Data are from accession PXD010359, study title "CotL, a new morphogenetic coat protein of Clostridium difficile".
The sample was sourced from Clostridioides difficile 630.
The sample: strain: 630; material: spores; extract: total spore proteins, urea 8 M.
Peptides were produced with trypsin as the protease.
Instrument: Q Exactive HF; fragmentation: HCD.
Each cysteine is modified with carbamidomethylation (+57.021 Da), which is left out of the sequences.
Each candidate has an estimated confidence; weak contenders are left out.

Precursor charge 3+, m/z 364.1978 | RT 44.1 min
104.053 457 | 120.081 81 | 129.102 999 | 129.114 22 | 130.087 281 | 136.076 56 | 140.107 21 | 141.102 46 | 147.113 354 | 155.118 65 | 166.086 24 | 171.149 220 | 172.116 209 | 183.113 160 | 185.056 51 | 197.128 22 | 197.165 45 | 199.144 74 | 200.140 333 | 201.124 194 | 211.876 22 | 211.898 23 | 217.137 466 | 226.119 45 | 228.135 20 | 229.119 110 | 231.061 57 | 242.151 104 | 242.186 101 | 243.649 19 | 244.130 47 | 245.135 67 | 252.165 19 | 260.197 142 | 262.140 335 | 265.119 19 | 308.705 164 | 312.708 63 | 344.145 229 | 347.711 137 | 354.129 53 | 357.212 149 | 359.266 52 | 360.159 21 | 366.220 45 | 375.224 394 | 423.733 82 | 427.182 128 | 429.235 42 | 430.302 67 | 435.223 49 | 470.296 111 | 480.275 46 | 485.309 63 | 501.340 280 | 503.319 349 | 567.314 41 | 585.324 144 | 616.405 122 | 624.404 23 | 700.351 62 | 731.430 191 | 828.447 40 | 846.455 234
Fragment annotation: immonium M (104.053), y1-18 (129.102), y1-17 (130.087), y1 (147.113), int LD-28 (201.124), a2 (217.137), int LD (229.119), int DD (231.061), int IK (242.186), y4-17(2+) (243.649), y2-18 (244.130), b2 (245.135), y4(2+) (252.165), y2 (262.140), y5(2+) (308.705), int LDD (344.145), y3-18 (357.212), b3 (360.159), y6(2+) (366.220), y3 (375.224), y7(2+) (423.733), int DIKI (470.296), y8(2+) (480.275), y4-18 (485.309), y4 (503.319), y5 (616.405), y6 (731.430), y7-18 (828.447), y7 (846.455)
Top hit: MLDDIKIDK
Est. probability: 99%
Precursor mass error: -2.2 ppm; Bond coverage: 8 of 8; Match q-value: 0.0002; Source protein: Beta-lactamase-like protein (CD630_03440, Q18D83); Location: 120-128; Observed mass: 1089.572 Da; Residues whose order the peaks leave open: none